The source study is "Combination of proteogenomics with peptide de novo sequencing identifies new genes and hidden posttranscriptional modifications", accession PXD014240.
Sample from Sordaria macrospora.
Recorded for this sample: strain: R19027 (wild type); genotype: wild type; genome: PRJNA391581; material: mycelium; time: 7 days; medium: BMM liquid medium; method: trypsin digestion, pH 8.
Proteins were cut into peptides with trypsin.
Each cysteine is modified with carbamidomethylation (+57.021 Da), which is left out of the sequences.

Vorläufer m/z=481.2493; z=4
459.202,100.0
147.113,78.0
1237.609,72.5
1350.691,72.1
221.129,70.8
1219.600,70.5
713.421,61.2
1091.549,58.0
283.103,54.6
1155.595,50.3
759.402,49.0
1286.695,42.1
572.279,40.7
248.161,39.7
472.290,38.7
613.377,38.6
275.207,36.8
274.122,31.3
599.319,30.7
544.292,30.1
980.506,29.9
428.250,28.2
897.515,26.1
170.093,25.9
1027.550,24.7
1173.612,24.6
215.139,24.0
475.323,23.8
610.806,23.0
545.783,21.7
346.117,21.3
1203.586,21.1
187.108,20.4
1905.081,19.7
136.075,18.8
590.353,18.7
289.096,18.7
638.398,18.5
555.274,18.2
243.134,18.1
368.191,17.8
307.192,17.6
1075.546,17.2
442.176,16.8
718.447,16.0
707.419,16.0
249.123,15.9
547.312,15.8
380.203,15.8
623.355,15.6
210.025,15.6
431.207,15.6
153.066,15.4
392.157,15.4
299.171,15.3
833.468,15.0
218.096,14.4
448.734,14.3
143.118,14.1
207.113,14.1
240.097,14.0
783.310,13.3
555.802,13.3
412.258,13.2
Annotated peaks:
mz,ion
147.113,y1
275.207,y2
475.323,y4
590.353,y5
718.447,y6
833.468,y7
980.506,y8
1237.609,y10
1350.691,y11
274.122,b2
459.202,b4
572.279,b5
1091.549,y9-NH3
545.783,y9-H2O(2+)
1173.612,y10-CH4SO
1219.600,y10-H2O
1286.695,y11-CH4SO
442.176,b4-NH3
431.207,a4
544.292,a5
299.171,int(QGL)
346.117,int(CQG)
412.258,int(QGLL)
Sequence: LCQGLLEQM(ox)DKDSIKK (confident, 99%)
Modifications: oxidation on M9
Molecular formula: C80H140N22O28S2
Precursor error: +1.7 ppm
Share of listed intensity explained: 46%
Neutral mass: 1920.968 Da
Stretches of unproven order: L1-C2, Q3-G4, E7-Q8, S13-I14